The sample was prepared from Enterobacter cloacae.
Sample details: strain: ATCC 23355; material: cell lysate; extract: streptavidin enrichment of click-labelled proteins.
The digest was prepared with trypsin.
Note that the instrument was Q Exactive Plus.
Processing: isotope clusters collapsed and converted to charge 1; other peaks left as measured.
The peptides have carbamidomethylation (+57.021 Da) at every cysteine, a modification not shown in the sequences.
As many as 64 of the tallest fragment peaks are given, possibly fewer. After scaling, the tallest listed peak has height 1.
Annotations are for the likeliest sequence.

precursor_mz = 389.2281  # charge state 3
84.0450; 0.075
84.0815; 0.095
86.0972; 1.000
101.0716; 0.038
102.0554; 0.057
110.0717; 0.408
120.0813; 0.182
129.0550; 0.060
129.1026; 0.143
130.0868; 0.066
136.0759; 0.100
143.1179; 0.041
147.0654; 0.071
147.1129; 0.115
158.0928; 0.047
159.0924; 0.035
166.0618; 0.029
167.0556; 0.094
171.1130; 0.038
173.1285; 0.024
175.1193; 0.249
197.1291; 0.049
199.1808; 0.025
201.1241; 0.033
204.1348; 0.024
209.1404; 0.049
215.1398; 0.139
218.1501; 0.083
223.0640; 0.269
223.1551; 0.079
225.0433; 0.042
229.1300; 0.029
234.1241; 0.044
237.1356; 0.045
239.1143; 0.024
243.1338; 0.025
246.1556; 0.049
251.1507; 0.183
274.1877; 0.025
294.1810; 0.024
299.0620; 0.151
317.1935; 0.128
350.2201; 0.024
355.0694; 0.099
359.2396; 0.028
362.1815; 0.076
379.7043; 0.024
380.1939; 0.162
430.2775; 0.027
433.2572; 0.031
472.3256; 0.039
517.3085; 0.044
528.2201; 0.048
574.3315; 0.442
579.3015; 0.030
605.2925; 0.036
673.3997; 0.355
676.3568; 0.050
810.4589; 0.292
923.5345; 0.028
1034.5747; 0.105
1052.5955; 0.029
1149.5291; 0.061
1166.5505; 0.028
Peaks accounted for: y1 +R (175.1193) | y2 +A (246.1556) | y3 +A (317.1935) | y4 +L (430.2775) | y5 +S (517.3085) | y6 +G (574.3315) | y7 +V (673.3997) | y8 +H (810.4589) | y9 +L (923.5345) | b2 +LE (243.1338) | y1-NH3 (158.0928) | y2-NH3 (229.1300) | y10-H2O (1034.5747) | a2 (215.1398) | int. SL-CO (173.1285) | int. SL (201.1241) | int. HV-CO (209.1404) | int. LH-CO (223.1551) | int. HV (237.1356) | int. LH (251.1507) | int. LHV (350.2201) | int. ELH-H2O (362.1815) | int. ELH (380.1939) | Imm-E-H2O (84.0450) | Imm-L/I (86.0972) | Imm-E (102.0554) | Imm-H (110.0717)
Match: LELHVGSLAAR
Estimated confidence: secure
Molecular formula: C51H88N16O15
Precursor mass error: +0.8 ppm
Matched intensity: 64%
Cleavages seen: 9 of 10
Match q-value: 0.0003
Order not fixed by the main ion series: L1-E2